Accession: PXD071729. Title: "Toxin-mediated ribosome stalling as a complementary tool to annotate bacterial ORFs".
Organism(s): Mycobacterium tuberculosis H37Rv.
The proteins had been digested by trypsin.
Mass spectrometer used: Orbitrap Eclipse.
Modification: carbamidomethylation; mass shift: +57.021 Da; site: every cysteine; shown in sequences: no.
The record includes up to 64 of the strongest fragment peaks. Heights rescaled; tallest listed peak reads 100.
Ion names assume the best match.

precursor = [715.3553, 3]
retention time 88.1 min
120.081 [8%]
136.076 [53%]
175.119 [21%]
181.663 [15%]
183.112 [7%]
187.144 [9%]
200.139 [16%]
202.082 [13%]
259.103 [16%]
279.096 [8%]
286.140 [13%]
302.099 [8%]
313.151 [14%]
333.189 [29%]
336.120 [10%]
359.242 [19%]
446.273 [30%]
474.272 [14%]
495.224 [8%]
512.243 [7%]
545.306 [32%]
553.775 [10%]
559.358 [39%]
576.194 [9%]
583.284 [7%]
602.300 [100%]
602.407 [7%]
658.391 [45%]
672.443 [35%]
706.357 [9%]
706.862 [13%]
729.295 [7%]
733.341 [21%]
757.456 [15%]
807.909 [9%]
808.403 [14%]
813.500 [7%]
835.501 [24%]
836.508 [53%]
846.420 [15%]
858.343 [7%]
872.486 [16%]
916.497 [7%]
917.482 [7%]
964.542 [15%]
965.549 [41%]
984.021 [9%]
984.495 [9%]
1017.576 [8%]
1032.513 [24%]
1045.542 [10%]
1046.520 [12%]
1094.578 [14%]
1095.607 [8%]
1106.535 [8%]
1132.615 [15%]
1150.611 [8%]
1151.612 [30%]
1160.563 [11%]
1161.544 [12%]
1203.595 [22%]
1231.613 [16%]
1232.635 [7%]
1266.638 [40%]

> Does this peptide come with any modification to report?
No reportable modification.

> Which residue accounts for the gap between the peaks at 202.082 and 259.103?
The match is glycine (G): gap 57.021, residue mass 57.021.

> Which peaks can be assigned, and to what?
- 175.12: y1+
- 359.24: y3+
- 474.27: y4+
- 545.31: y5+
- 658.39: y6+
- 757.46: y7+
- 872.49: y8+
- 1032.51: y9+
- 1160.56: y10+
- 1231.61: y11+
- 807.91: y15++
- 202.08: b2+
- 259.10: b3+
- 512.24: b6-H2O+
- 313.15: PNT internal
- 583.28: PNTAAQ internal

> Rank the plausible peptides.
1. SNGVTAPNTAAQCDVIADALR	99%
Likely interfering peptide: YNGEEYLILSAR (2+, m/z 714.36): y3+ 333.19, y4+ 446.27, y5+ 559.36, y6+ 672.44, y7+ 835.50, y10+ 1150.61